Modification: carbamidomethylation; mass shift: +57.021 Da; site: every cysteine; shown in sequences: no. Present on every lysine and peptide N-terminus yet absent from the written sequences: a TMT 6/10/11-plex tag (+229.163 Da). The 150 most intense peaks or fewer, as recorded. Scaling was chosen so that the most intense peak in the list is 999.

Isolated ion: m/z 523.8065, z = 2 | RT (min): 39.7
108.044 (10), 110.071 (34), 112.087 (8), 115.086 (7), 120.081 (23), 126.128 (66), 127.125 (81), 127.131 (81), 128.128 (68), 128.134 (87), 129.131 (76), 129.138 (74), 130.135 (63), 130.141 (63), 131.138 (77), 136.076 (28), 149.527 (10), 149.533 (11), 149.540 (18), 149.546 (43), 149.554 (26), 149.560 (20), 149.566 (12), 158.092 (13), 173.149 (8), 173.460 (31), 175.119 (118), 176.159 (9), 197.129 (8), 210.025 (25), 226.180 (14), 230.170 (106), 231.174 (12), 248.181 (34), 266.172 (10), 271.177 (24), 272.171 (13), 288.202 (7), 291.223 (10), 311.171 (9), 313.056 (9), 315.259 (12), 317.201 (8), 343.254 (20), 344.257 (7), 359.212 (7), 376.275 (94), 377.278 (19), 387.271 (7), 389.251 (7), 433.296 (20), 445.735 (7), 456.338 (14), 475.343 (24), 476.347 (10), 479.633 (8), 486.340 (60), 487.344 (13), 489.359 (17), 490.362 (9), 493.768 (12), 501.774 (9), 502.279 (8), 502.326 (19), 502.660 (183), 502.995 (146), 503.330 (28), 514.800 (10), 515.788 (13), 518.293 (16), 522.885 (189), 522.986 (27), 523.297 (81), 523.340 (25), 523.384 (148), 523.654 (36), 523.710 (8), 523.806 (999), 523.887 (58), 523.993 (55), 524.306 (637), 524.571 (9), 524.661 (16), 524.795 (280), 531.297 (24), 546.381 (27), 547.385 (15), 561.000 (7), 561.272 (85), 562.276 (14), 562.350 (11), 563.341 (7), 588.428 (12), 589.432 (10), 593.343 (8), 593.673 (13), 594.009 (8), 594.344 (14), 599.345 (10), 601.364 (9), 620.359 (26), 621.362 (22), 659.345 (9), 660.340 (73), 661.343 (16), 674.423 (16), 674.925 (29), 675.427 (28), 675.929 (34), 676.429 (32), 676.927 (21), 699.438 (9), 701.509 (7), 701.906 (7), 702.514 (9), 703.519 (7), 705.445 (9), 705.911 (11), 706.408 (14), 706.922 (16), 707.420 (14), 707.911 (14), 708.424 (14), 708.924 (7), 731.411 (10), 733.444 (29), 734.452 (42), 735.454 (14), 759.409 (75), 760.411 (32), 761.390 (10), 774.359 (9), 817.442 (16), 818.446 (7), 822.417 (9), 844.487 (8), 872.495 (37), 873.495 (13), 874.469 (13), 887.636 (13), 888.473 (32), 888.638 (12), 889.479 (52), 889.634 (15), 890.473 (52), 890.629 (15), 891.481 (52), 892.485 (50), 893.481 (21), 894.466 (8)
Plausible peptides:
1. SEDVVLR (0.99)
Modifications: only the fixed ones; Molecular formula: C42[13C]4H80N11[15N]O15; Intensity explained: 50%; Source protein: Acrosin-binding protein (ACRBP, Q8NEB7); Neutral mass: 1045.598 Da; Residues the ladder does not order: none
Matched peaks:
523.806,precursor 2+
524.306,precursor 2+ M+1
175.119,y1
230.170,cleaved tag
128.134,reporter
561.272,b3
127.125,reporter
127.131,reporter
131.138,reporter
129.131,reporter
759.409,b5
129.138,reporter
660.340,b4
128.128,reporter
126.128,reporter
130.135,reporter
130.141,reporter
486.340,y4
872.495,b6
760.411,b5 M+1
271.177,y2-NH3
661.343,b4 M+1
562.276,b3 M+1
873.495,b6 M+1
158.092,y1-NH3
487.344,y4 M+1
231.174,cleaved tag M+1
731.411,a5
514.800,precursor-H2O 2+
601.364,y5
317.201,b1
112.087,Imm-R-NH3
288.202,y2
387.271,y3

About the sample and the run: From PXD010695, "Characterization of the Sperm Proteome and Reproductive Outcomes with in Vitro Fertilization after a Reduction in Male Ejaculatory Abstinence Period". The sample material stems from Homo sapiens. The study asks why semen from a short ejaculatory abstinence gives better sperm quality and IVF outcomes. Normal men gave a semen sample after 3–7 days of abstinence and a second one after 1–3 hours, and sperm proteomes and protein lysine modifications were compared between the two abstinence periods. Experimental condition: material: sperm from semen; clinical group: normal. Digested with trypsin. Instrument: Orbitrap Fusion, HCD.